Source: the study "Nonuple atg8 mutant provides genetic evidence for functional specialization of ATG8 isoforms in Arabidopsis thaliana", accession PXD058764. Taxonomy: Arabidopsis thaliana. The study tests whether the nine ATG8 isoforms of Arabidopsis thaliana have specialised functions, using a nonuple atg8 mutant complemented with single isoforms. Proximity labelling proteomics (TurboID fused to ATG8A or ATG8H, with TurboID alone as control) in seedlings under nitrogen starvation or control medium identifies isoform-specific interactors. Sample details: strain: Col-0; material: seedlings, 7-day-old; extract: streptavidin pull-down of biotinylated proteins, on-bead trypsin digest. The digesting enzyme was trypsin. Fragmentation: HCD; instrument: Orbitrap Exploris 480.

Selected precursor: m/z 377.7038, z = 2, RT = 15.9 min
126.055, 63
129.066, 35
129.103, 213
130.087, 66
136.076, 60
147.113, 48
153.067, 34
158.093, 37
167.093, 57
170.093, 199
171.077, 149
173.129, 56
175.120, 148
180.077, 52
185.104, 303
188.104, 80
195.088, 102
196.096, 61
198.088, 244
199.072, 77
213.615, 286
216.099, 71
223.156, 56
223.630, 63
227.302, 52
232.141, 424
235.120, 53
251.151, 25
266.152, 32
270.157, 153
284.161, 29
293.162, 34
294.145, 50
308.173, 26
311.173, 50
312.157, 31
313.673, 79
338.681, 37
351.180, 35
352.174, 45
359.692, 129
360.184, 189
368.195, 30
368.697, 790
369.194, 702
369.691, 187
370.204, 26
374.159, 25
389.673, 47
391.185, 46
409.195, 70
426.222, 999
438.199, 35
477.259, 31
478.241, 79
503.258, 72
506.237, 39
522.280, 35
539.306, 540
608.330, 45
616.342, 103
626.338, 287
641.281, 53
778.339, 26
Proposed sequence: QSLGHGR
P(correct): 90%
Formula: C30H51N13O10
Monoisotopic mass: 753.3882 Da
Precursor mass error: +6.4 ppm
Share of listed intensity explained: 57%
Backbone bonds with an ion: 5 of 6
Protein match: Hornerin (HRNR, Q86YZ3)
Protein's organism: Homo sapiens
Peak annotations:
ion	m/z
y1-17	158.093
int(GH-28)	167.093
y1	175.120
a2	188.104
int(GH)	195.088
b2-18	198.088
b2-17	199.072
y4(2+)	213.615
b2	216.099
y2	232.141
y5(2+)	270.157
int(LGH)	308.173
b3-18	311.173
b3-17	312.157
y6(2+)	313.673
y3-17	352.174
b4-18	368.195
precursor-18(2+)	368.697
y4-17	409.195
y4	426.222
b5-17	506.237
y5-17	522.280
y5	539.306
y6-18	608.330
y6	626.338